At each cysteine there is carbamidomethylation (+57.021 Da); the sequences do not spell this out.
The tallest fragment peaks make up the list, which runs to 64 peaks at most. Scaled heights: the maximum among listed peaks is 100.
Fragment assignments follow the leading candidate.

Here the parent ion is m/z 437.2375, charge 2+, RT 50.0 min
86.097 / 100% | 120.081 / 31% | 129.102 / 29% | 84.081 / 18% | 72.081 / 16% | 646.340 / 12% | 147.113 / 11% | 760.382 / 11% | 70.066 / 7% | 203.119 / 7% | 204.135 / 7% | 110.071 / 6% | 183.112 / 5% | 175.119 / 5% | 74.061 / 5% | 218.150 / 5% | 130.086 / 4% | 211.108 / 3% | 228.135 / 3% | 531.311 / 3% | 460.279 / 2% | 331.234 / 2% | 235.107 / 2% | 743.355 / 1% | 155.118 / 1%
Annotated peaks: 147.113 [y1]; 218.150 [y2]; 331.234 [y3]; 460.279 [y4]; 531.311 [y5]; 646.340 [y6]; 760.382 [y7]; 228.135 [b2]; 129.102 [y1-H2O]; 130.086 [y1-NH3]; 743.355 [y7-NH3]; 211.108 [b2-NH3]; 84.081 [immonium K-NH3]; 86.097 [immonium L/I]
Assignment: LNDAELAK (99%)
Modified residues: none | Chemical formula: C37H64N10O14 | Precursor error: +0.1 ppm | Explained intensity: 69% | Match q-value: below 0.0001 | Protein: Phosphomethylpyrimidine synthase (thiC, Q88DA5) | Protein's organism: Pseudomonas putida | Precursor neutral mass: 872.460 Da

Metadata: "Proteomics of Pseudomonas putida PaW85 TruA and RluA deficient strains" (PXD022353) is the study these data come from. Biological source: Pseudomonas putida KT2440. Experimental condition: strain: PaW85 (KT2440 isogenic); material: whole cells; genotype: rluA deletion; medium: M9 glucose + casamino acids; time: mid-log phase. Proteolysis was carried out with trypsin. Mass spectrometer: LTQ Orbitrap XL.